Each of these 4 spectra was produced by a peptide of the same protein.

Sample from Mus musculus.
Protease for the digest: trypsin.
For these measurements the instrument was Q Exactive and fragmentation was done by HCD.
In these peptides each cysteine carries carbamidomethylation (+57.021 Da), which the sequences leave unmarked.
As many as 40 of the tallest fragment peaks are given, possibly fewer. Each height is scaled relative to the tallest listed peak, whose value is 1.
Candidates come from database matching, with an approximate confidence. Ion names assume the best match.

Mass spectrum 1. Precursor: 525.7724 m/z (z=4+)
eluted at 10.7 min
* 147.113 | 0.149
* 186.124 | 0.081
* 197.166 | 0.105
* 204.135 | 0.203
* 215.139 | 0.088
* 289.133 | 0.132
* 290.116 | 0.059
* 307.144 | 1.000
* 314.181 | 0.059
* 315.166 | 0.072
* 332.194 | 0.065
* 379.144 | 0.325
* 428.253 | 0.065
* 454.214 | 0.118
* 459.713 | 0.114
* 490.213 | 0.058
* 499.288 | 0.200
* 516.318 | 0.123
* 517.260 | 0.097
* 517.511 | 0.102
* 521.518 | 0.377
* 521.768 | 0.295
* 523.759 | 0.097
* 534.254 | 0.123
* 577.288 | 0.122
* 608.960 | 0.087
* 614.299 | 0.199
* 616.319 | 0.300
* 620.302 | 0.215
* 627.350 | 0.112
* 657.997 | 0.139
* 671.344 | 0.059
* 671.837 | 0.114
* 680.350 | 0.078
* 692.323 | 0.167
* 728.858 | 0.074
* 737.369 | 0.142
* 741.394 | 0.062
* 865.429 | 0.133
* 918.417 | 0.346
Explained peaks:
- y1 +K, 147.11
- y2 +G, 204.14
- y3 +Q, 332.19
- y5 +SN[Deamidated], 534.25
- y7 +GT, 692.32
- y9 +PE, 918.42
- y9(2+), 459.71
- y10(2+) +K, 523.76
- y12(2+) +GK, 616.32
- y13(2+) +Q, 680.35
- y14(2+) +N, 737.37
- y17(2+) +GAQ, 865.43
- y17(3+), 577.29
- y18(3+) +E, 620.30
- y19(3+) +I, 658.00
- b4, 428.25
- b5 +A, 499.29
- b6 +Q, 627.35
- b6(2+), 314.18
- b7 +N, 741.39
- y2-H2O, 186.12
- y3-NH3, 315.17
- y13-H2O(2+), 671.34
- y13-NH3(2+), 671.84
- y14-NH3(2+), 728.86
- prec-NH3(4+), 521.52
- prec-NH3(4+) iso1, 521.77
Proposed sequence: KIEGAQNQGKKPEGTSN[Deamidated]QGK (probable); alternatively KIEGAQNQGKKPEGTSNQ[Deamidated]GK (outside chance)

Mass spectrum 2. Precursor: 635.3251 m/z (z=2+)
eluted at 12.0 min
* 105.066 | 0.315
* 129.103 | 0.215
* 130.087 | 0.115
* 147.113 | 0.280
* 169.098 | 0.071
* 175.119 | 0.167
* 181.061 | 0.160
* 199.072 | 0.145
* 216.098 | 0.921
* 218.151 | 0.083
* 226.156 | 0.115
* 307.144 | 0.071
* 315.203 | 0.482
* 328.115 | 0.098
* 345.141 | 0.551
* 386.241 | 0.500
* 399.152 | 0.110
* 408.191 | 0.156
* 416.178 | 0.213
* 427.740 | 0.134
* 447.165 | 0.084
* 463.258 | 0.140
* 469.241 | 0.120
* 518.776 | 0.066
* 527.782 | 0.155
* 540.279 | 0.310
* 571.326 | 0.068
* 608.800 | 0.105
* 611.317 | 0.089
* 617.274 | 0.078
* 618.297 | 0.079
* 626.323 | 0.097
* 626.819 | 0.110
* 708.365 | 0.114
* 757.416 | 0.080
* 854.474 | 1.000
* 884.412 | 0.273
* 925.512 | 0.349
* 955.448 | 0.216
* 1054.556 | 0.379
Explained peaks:
- y1 +K, 147.11
- y2 +A, 218.15
- y3 +P, 315.20
- y4 +A, 386.24
- y7 +KQD, 757.42
- y8 +P, 854.47
- y8(2+), 427.74
- y9 +A, 925.51
- y9(2+), 463.26
- y10 +E, 1054.56
- y10(2+), 527.78
- b2 +SQ, 216.10
- b3 +E, 345.14
- b4 +A, 416.18
- b8, 884.41
- b9 +A, 955.45
- y1-H2O, 129.10
- y1-NH3, 130.09
- y6-H2O, 611.32
- y10-H2O(2+), 518.78
- b2-NH3, 199.07
- b3-NH3, 328.12
- b4-NH3, 399.15
- prec-H2O(2+), 626.32
- prec-NH3(2+), 626.82
- internal AP, 169.10
- internal PK, 226.16
- internal PKQD, 469.24
- internal PKQDA, 540.28
Proposed sequence: SQEAPKQDAPAK (secure)

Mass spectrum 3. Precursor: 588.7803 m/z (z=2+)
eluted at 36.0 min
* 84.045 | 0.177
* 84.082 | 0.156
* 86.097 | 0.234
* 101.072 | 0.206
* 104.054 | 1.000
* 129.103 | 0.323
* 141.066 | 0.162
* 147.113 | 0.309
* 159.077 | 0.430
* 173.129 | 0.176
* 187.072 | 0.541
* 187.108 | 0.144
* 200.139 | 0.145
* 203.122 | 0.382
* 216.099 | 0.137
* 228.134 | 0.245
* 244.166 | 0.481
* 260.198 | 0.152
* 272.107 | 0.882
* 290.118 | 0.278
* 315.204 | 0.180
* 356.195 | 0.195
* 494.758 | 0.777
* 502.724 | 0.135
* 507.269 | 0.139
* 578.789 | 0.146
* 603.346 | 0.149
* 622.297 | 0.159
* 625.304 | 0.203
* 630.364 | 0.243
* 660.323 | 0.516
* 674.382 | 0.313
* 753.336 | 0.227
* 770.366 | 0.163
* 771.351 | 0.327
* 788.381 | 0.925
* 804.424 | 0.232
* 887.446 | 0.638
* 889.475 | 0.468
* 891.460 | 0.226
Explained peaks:
- y1 +K, 147.11
- y2 +P, 244.17
- y3 +A, 315.20
- y6 +SQ[Deamidated]E, 660.32
- y7 +Q, 788.38
- y8 +V, 887.45
- b2 +AS, 159.08
- b3 +M, 290.12
- y1-H2O, 129.10
- y7-H2O, 770.37
- y7-NH3, 771.35
- b2-H2O, 141.07
- b3-H2O, 272.11
- internal VQ-CO, 200.14
- internal QS, 216.10
- internal VQ, 228.13
- Imm-E-H2O, 84.05
- Imm-K-NH3, 84.08
- Imm-Q, 101.07
- Imm-M, 104.05
Proposed sequence: ASMVQSQ[Deamidated]EAPK (probable)

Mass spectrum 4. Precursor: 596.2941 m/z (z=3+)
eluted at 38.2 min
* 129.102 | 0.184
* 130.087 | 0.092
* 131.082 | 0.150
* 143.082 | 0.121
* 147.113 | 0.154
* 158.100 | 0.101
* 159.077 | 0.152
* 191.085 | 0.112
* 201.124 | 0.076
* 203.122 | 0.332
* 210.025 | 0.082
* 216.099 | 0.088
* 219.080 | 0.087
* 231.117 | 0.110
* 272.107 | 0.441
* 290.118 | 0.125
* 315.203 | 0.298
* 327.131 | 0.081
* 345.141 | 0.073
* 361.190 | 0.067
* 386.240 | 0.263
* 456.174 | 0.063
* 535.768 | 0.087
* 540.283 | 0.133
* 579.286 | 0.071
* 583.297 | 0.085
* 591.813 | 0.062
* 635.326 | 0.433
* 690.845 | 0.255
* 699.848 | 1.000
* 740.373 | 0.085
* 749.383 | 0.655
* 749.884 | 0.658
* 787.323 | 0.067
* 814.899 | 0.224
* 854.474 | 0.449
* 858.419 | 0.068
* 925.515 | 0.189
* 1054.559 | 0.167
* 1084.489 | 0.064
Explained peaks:
- y1 +K, 147.11
- y3 +PA, 315.20
- y4 +A, 386.24
- y8, 854.47
- y9 +A, 925.52
- y10 +E, 1054.56
- y11(2+) +Q, 591.81
- y12(2+) +S, 635.33
- y13(2+) +Q[Deamidated], 699.85
- y14(2+) +V, 749.38
- y15(2+) +M, 814.90
- y16(2+) +S, 858.42
- b2 +AS, 159.08
- b3 +M, 290.12
- y1-H2O, 129.10
- y1-NH3, 130.09
- y2-NH3, 201.12
- y11-NH3(2+), 583.30
- y13-H2O(2+), 690.85
- y14-H2O(2+), 740.37
- b3-H2O, 272.11
- a2, 131.08
- internal SM-CO, 191.09
- internal MV-CO, 203.12
- internal SQ, 216.10
- internal SM, 219.08
- internal MV, 231.12
- internal Q[Deamidated]SQ-H2O, 327.13
- internal Q[Deamidated]SQ, 345.14
- internal PKQDA, 540.28
- y14(2+) iso1, 749.88
Proposed sequence: ASMVQ[Deamidated]SQEAPKQDAPAK (secure)

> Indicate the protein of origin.
Ribosome-binding protein 1 (Rrbp1, Q99PL5).